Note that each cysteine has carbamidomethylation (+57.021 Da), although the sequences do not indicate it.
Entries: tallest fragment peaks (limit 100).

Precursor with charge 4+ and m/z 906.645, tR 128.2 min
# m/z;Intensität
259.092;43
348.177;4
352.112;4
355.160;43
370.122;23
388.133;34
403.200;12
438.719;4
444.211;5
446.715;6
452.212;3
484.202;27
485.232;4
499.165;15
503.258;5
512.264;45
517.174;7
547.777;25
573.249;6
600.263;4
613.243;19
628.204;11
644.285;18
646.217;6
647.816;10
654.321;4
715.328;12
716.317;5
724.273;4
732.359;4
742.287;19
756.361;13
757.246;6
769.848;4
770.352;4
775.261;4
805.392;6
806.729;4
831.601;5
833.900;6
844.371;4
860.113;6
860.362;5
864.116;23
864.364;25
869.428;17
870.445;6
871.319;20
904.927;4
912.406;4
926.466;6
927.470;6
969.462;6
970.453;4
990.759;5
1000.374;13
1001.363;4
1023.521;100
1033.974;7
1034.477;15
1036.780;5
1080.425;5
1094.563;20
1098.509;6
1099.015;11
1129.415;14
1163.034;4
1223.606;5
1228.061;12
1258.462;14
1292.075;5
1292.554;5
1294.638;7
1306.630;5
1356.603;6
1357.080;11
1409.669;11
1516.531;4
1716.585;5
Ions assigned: y3 at 348.177 | PQE internal at 355.160 | EEE-H2O internal at 370.122 | EEE internal at 388.133 | AKED internal at 444.211 | PQEE internal at 484.202 | y4 at 485.232 | y9-H2O 2+ at 503.258 | y9 2+ at 512.264 | EEEE internal at 517.174 | y10 2+ at 547.777 | y5 at 600.263 | PQEEE internal at 613.243 | y12 2+ at 647.816 | b6 at 654.321 | PQEEEE internal at 742.287 | y6 at 756.361 | y14 2+ at 769.848 | y14 2+ isotope at 770.352 | y15 2+ at 833.900 | y30 4+ at 864.116 | y30 4+ isotope at 864.364 | y16 2+ at 869.428 | y17 2+ at 904.927 | b8 at 912.406 | y8 at 926.466 | y8 isotope at 927.470 | y18 2+ at 969.462 | y26 3+ at 990.759 | y9 at 1023.521 | y19 2+ at 1033.974 | y19 2+ isotope at 1034.477 | y10 at 1094.563 | y20 2+ at 1098.509 | y20 2+ isotope at 1099.015 | y21 2+ at 1163.034 | y11 at 1223.606 | y23 2+ at 1292.075 | y12 at 1294.638 | y24 2+ at 1356.603 | y13 at 1409.669
Plausible peptides:
1) GLPQEEEEEEEEEEEAAKEDAEAPGIRDHESL | 99%
Modified residues: none | Matched intensity: 65% | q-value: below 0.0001 | Organism: Macaca mulatta | Residues whose order the peaks leave open: G1-L2, P3-E6, G25-I26, E30-L32

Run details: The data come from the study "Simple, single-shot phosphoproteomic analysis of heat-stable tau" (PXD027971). The study's record names Macaca mulatta and Rattus norvegicus. Sample details: material: dorsolateral prefrontal cortex; time: 15.5 years of age; age group: young; extract: heat-stable fraction, total lysate (unenriched). The proteins were cleaved with trypsin. Mass spectrometer: Q Exactive.